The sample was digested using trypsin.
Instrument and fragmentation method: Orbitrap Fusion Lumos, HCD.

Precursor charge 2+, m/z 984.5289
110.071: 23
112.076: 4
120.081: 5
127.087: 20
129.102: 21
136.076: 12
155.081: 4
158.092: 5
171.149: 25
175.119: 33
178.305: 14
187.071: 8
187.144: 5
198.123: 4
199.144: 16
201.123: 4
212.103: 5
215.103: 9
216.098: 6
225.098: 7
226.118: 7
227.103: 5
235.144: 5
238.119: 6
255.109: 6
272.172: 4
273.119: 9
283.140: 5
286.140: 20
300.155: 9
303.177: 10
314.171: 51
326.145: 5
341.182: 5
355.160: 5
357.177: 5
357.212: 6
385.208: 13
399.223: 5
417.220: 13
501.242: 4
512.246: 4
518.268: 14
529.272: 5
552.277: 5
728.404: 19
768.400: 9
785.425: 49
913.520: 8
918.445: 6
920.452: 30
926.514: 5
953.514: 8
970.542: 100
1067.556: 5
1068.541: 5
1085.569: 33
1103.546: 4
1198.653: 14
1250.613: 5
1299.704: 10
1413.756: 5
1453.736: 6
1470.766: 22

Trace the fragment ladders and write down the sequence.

A neutral mass of 1967.043 Da follows from the precursor at m/z 984.5289 with charge 2+.

y series, read from the C-terminus, beginning at water plus a proton (19.018):
y1 175.119: +156.101 = R
y2 303.177: +128.058 = Q
y? 417.220: +114.043 = maybe N, or G + G
y? 518.268: +101.048 = T
y? 728.404: +210.136 = possibly L/I + P (order not shown)
y? 785.425: +57.021 = G
y? 913.520: +128.095 = K
y? 970.542: +57.022 = G
y? 1085.569: +115.027 = D
y? 1198.653: +113.084 = L/I
y? 1299.704: +101.051 = T
y? 1413.756: +114.052 = N
y? 1470.766: +57.010 = G
From: last y ion; to: whole peptide (MH+); difference: 497.28 = a gap of unknown composition

The b ladder begins at 1.007 (a proton) and is read from the N-terminus:
b2 199.144: +198.137 = maybe V + V
b3 314.171: +115.027 = D
b4 385.208: +71.037 = A

Between the cleavages of b 385.208 and y 1470.766, by the precursor mass: 113.08 = L/I

From these steps alone: [198.137 Da]DALGNTLDGKG[210.136 Da]T[114.043 Da]QR. I and L are not distinguished.

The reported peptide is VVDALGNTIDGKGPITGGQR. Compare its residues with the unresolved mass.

198.137 = VV (calculated 198.137)
210.136 = PI (calculated 210.137)
114.043 = GG (calculated 114.043)
Total: 1967.044 Da calculated, 1967.043 Da from the precursor.

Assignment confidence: 0.99
Peaks accounted for: internal GP-CO 127.087 | internal GP 155.081 | y1-NH3 158.092 | a2 171.149 | y1 175.119 | internal DA 187.071 | b2 199.144 | internal VD 215.103 | internal NT 216.098 | internal GNT-H2O 255.109 | internal GNT 273.119 | internal VDA 286.140 | internal DAL 300.155 | y2 303.177 | b3 314.171 | internal DALG 357.177 | a4 357.212 | b4 385.208 | internal VDAL 399.223 | y4 417.220 | y5-NH3 501.242 | y5 518.268 | y7 728.404 | y8-NH3 768.400 | y8 785.425 | y9 913.520 | y10-NH3 953.514 | y10 970.542 | y11-H2O 1067.556 | y11-NH3 1068.541 | y11 1085.569 | y12 1198.653 | y13 1299.704 | y14 1413.756 | y15-NH3 1453.736 | y15 1470.766